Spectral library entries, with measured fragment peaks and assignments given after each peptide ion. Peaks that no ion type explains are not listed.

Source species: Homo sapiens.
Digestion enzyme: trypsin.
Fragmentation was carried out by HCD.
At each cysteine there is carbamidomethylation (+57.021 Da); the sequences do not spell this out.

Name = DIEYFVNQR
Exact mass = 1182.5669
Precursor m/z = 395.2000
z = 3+
Peak m/z,relative abundance,annotation
120.08,53,F immonium
136.08,11,Y immonium
158.09,1,y1-NH3
175.12,16,y1
201.13,59,a2
229.12,30,b2
243.11,1,int NQ
243.13,2,int IE
258.65,1,y4^2+
265.12,13,int EY-CO
275.10,1,int EY-H2O
283.15,2,int YF-CO
285.17,1,y2-H2O
286.15,7,y2-NH3
293.12,8,int EY
303.18,16,y2
311.14,1,int YF
358.16,50,b3
399.21,1,y3-H2O
400.20,26,y3-NH3
417.22,100,y3
493.23,2,a4
499.27,10,y4-NH3
516.29,31,y4
521.23,14,b4
640.30,2,a5
646.34,1,y5-NH3
663.36,15,y5
668.30,3,b5
END
Chance of being right: 99%